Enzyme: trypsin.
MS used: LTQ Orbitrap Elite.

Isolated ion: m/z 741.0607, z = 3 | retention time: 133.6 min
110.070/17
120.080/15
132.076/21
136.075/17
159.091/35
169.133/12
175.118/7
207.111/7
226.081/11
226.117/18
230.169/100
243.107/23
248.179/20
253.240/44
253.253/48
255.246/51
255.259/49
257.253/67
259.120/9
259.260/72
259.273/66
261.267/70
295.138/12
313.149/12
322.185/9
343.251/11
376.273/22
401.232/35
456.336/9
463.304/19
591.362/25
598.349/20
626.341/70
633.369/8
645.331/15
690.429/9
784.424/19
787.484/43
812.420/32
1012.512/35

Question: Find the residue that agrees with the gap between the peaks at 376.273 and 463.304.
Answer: Measured gap 87.031 versus residue mass 87.032: a match to serine (S).

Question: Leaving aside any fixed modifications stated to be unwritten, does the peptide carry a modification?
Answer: Yes. To report: a TMT 6/10/11-plex tag on the N-terminus and a TMT 6/10/11-plex tag on K15.

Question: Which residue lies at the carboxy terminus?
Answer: Residue: lysine (K).

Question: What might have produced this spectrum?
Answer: [+229.1629]-GNPQWPQSFYPVQSK[+229.1629]
Match confidence: almost certain, 99%

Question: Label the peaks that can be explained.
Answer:
- cleaved tag, 230.17
- b4, 626.34
- y5, 787.48
- imm. W, 159.09
- b2, 401.23
- b5, 812.42
- y3, 591.36
- y1, 376.27
- a4, 598.35
- a5, 784.42
- y2, 463.30
- imm. Y, 136.08
- imm. F, 120.08
- int(PQS), 313.15
- int(PQS-H2O), 295.14
- y4, 690.43

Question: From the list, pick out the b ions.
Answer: b2, b4 and b5.

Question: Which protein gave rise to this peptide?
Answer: Peptidylamidoglycolate lyase (MGAL_10B033503, A0A8B6BHP4), residues 233 to 247.

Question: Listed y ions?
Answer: y1, y2, y3, y4 and y5.